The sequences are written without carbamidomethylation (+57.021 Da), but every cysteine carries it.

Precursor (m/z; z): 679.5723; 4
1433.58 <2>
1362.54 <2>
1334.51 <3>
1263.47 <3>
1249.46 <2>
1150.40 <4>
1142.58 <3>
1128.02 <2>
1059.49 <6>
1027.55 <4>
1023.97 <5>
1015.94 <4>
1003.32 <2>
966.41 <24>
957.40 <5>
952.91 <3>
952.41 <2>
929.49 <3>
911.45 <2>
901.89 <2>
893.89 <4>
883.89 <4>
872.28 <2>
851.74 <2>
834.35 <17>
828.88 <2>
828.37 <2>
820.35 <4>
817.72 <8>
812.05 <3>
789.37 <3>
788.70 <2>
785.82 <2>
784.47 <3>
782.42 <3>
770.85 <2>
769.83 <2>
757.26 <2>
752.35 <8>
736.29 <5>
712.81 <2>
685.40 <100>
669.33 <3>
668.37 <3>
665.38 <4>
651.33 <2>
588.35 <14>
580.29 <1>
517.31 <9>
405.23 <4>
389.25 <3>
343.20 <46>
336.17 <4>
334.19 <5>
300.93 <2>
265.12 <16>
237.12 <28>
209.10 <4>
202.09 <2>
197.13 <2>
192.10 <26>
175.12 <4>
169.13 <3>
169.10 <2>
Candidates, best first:
#1 YTPVHALFMDCTHDNEVPAQK(hib)R: fairly confident
Calculated mass: 2714.2581 Da; Explained intensity: 75%; Cleavages seen: 16 of 21; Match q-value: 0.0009; Residues whose order the peaks leave open: Y1-T2, P3-V4, D10-H13
Annotated peaks:
1433.58 <2> (n/a)
1362.54 <2> (n/a)
1334.51 <3> (n/a)
1263.47 <3> (n/a)
1249.46 <2> (n/a)
1150.40 <4> (n/a)
1142.58 <3> (y9)
1128.02 <2> (y18²⁺)
1059.49 <6> (y17²⁺)
1027.55 <4> (y8)
1023.97 <5> (y16²⁺)
1015.94 <4> (b17²⁺)
1003.32 <2> (n/a)
966.41 <24> (b16²⁺)
957.40 <5> (b16-H2O²⁺)
952.91 <3> (n/a)
952.41 <2> (n/a)
929.49 <3> (b8)
911.45 <2> (n/a)
901.89 <2> (b15²⁺)
893.89 <4> (y14²⁺)
883.89 <4> (n/a)
872.28 <2> (n/a)
851.74 <2> (n/a)
834.35 <17> (n/a)
828.88 <2> (y13²⁺+i)
828.37 <2> (y13²⁺)
820.35 <4> (n/a)
817.72 <8> (y20³⁺)
812.05 <3> (n/a)
789.37 <3> (n/a)
788.70 <2> (n/a)
785.82 <2> (n/a)
784.47 <3> (y6)
782.42 <3> (b7)
770.85 <2> (n/a)
769.83 <2> (n/a)
757.26 <2> (n/a)
752.35 <8> (y18³⁺)
736.29 <5> (n/a)
712.81 <2> (n/a)
685.40 <100> (y5)
669.33 <3> (n/a)
668.37 <3> (y5-NH3)
665.38 <4> (internal-PVHALF)
651.33 <2> (b6-H2O)
588.35 <14> (y4)
580.29 <1> (b5-H2O)
517.31 <9> (y3)
405.23 <4> (internal-PVHA)
389.25 <3> (y2)
343.20 <46> (y5²⁺)
336.17 <4> (n/a)
334.19 <5> (internal-PVH)
300.93 <2> (n/a)
265.12 <16> (b2)
237.12 <28> (a2)
209.10 <4> (internal-HA)
202.09 <2> (n/a)
197.13 <2> (internal-PV)
192.10 <26> (n/a)
175.12 <4> (y1)
169.13 <3> (internal-PV-CO)
169.10 <2> (internal-PA)

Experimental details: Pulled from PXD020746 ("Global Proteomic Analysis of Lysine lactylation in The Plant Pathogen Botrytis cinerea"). Conditions of this sample: organism: Botrytis cinerea; strain: B05.10; material: mycelium; genotype: wild type; medium: YEPD; extract: anti-lactyllysine enriched tryptic peptides. Digestion enzyme: trypsin. Instrument: Q Exactive HF; fragmentation: HCD.